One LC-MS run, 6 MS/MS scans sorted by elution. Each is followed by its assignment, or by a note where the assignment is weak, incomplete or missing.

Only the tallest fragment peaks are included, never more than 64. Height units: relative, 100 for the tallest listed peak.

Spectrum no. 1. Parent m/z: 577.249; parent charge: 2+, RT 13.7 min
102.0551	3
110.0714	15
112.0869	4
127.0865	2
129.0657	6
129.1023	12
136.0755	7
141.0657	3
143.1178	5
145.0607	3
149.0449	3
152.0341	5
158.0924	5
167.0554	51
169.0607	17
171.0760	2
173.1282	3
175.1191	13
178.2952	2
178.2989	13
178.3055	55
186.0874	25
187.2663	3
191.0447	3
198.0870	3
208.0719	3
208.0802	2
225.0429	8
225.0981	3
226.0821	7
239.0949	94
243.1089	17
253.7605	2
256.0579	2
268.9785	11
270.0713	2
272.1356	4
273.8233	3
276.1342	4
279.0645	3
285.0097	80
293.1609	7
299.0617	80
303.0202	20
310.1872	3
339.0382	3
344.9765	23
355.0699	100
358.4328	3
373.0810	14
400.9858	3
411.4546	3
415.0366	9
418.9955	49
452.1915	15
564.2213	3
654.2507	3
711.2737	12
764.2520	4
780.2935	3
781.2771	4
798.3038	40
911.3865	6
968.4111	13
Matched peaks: y1 +R = 175.1191 | y3 +M[+31.9898]N = 452.1915 | y5 +SD = 654.2507 | y6 +G = 711.2737 | y7 +S = 798.3038 | y8 +I = 911.3865 | y9 +G = 968.4111 | b2 +GQ = 186.0874 | b3 +G = 243.1089 | y2-NH3 = 272.1356 | y7-H2O = 780.2935 | y7-NH3 = 781.2771 | b2-NH3 = 169.0607 | b3-H2O = 225.0981 | b3-NH3 = 226.0821 | a2 = 158.0924 | imm R-NH3 = 112.0869
Potential peptides:
#1 GQGISGSDM[+31.9898]NR: 90%
Modified residues: dioxidation on M9
Protein match: Uncharacterized protein (O3P69_002395, A0AAW0V6V9)

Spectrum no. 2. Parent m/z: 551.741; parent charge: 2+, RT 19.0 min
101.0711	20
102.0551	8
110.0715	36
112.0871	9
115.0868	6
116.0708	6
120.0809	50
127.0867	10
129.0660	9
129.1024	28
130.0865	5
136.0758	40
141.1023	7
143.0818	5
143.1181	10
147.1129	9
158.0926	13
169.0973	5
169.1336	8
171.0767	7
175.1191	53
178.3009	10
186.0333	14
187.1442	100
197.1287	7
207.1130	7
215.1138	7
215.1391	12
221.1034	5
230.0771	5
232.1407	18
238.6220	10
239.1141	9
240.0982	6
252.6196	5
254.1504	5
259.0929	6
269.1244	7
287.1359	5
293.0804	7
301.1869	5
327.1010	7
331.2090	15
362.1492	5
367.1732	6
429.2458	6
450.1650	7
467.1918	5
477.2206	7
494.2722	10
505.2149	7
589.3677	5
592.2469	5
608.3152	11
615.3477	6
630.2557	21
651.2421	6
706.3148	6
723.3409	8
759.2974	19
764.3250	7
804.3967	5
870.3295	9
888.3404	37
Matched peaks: y1 +R = 175.1191 | y3 +M[+31.9898]E = 467.1918 | y4 +Y = 630.2557 | y5 +E = 759.2974 | y6 +E = 888.3404 | b2 +TL = 215.1391 | y1-NH3 = 158.0926 | y2-NH3 = 287.1359 | y3-NH3 = 450.1650 | y6-H2O = 870.3295 | b2-H2O = 197.1287 | a2 = 187.1442 | EE internal = 259.0929 | M[+31.9898]E internal = 293.0804 | YM[+31.9898] internal = 327.1010 | imm E = 102.0551 | imm R-NH3 = 112.0871 | imm Y = 136.0758
Potential peptides:
#1 TLEEYM[+31.9898]ER: 90%
Modified residues: dioxidation on M6
Protein match: Myosin motor domain-containing protein (O3P69_018921, A0AAW0SHC1)

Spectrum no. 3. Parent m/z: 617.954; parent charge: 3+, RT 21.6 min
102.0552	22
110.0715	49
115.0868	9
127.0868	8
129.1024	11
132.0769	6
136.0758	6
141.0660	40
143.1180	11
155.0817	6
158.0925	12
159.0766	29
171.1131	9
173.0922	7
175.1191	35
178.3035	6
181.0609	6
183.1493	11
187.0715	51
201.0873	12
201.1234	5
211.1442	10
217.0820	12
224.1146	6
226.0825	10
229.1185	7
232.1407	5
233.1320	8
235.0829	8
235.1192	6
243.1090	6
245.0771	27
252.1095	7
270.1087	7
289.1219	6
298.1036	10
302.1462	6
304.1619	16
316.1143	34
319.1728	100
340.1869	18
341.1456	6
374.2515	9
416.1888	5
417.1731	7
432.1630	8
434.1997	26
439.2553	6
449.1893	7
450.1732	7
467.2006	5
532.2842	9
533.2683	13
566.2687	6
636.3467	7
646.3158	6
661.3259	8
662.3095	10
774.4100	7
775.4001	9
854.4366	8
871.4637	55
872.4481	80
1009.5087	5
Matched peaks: y1 +R = 175.1191 | y2 +G = 232.1407 | y3 +S = 319.1728 | y4 +N[+0.9840] = 434.1997 | y5 +V = 533.2683 | y6 +E = 662.3095 | y7 +L = 775.4001 | y8 +P = 872.4481 | y9 +H = 1009.5087 | b2 +AD = 187.0715 | b3 +E = 316.1143 | y1-NH3 = 158.0925 | y3-NH3 = 302.1462 | y4-H2O = 416.1888 | y4-NH3 = 417.1731 | y8-H2O = 854.4366 | b3-H2O = 298.1036 | a2 = 159.0766 | AV-CO internal = 143.1180 | AV internal = 171.1131 | EA-CO internal = 173.0922 | PL-CO internal = 183.1493 | EA internal = 201.0873 | VE-CO internal = 201.1234 | PL internal = 211.1442 | DE-CO internal = 217.0820 | NH-CO internal = 224.1146 | VE internal = 229.1185 | HP internal = 235.1192 | DE internal = 245.0771 | NH internal = 252.1095 | PLE internal = 340.1869 | PLEV internal = 439.2553 | imm E = 102.0552 | imm H = 110.0715
Potential peptides:
#1 ADEAVENNHPLEVN[+0.9840]SGR: 99%
Modified residues: deamidation on N14

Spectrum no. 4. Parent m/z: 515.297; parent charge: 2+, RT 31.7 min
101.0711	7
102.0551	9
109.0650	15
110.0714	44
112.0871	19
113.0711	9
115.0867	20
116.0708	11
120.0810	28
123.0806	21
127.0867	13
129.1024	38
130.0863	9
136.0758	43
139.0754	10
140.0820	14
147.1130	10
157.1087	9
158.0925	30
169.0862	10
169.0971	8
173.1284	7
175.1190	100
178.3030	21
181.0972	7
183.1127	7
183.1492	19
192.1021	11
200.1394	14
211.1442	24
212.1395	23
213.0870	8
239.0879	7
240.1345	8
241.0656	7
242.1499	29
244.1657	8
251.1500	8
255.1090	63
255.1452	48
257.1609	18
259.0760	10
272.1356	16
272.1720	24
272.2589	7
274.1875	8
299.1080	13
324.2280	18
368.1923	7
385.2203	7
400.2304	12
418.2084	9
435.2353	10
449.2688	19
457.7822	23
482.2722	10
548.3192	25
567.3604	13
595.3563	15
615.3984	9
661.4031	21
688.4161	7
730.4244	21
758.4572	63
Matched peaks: y1 +R = 175.1190 | y2 +P = 272.1720 | y3 +Y = 435.2353 | y4 +L = 548.3192 | y5 +L = 661.4031 | y6 +P = 758.4572 | y7 2+ +R = 457.7822 | b2 +DR = 272.1356 | b4 +PL = 482.2722 | b5 +L = 595.3563 | y1-H2O = 157.1087 | y1-NH3 = 158.0925 | y2-NH3 = 255.1452 | y3-NH3 = 418.2084 | y7-NH3 2+ = 449.2688 | b2-NH3 = 255.1090 | a5 = 567.3604 | PL-CO internal = 183.1492 | PL internal = 211.1442 | PLL internal = 324.2280 | imm R-NH3 = 112.0871 | imm Y = 136.0758
Potential peptides:
#1 DRPLLYPR: 99%
Modified residues: none
Protein match: Gelsolin-like domain-containing protein (O3P69_013724, A0AAW0SQ84)

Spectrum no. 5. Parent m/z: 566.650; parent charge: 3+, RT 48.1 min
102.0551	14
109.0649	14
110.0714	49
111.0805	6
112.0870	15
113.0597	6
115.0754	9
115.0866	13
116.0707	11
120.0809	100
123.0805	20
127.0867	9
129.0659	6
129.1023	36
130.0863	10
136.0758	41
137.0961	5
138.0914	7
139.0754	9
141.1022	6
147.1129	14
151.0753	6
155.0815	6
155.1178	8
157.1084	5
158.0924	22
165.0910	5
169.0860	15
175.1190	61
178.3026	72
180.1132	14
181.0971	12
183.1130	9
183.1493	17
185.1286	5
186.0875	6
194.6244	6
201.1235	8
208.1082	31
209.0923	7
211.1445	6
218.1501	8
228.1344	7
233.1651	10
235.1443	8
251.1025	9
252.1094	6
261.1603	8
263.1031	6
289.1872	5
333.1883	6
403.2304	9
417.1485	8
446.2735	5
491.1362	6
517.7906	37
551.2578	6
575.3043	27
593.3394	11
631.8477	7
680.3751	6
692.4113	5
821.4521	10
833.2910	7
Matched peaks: y1 +R = 175.1190 | y3 +AS = 333.1883 | y4 +I = 446.2735 | y5 +F = 593.3394 | y6 +V = 692.4113 | y7 +E = 821.4521 | y9 2+ +GR = 517.7906 | y10 2+ +N[+0.9840] = 575.3043 | y11 2+ +L = 631.8477 | y12 2+ +P = 680.3751 | y1-H2O = 157.1084 | y1-NH3 = 158.0924 | b2-H2O = 208.1082 | b2-NH3 = 209.0923 | imm E = 102.0551 | imm R-NH3 = 112.0870 | imm F = 120.0809
Potential peptides:
#1 QPLPLN[+0.9840]GREVFIASR: 99%
Modified residues: deamidation on N6
Protein match: Carbonic anhydrase (O3P69_006338, A0AAW0U2T6)

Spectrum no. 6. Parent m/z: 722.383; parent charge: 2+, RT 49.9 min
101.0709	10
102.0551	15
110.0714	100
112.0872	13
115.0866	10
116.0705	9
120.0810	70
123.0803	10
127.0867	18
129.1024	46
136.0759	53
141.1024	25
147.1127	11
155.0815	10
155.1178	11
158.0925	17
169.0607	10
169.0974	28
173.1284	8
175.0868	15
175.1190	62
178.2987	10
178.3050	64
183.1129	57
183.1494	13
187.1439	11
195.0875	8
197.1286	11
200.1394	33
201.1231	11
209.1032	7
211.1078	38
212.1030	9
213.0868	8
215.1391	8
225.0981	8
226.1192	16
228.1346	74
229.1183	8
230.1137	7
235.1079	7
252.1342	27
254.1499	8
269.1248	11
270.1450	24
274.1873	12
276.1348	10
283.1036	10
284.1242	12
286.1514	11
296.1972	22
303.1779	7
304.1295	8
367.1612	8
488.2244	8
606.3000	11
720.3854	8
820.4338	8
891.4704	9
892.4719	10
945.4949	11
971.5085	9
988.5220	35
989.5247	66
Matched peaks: y1 +R = 175.1190 | y2 +Q = 303.1779 | y4 +TW[+15.9949] = 606.3000 | y6 +TI = 820.4338 | y7 +A = 891.4704 | y8 +P = 988.5220 | b2 +LN = 228.1346 | y1-NH3 = 158.0925 | y2-NH3 = 286.1514 | y3-NH3 = 488.2244 | b2-NH3 = 211.1078 | a2 = 200.1394 | PAT-H2O internal = 252.1342 | PAT internal = 270.1450 | DPA internal = 284.1242 | imm Q = 101.0709 | imm R-NH3 = 112.0872
Potential peptides:
#1 LNIDPATITW[+15.9949]QR: 75%

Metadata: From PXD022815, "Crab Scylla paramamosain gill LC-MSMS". Derived from Scylla paramamosain. Peptides were produced with trypsin as the protease. Precursors were fragmented using HCD; instrument: Orbitrap Fusion Lumos.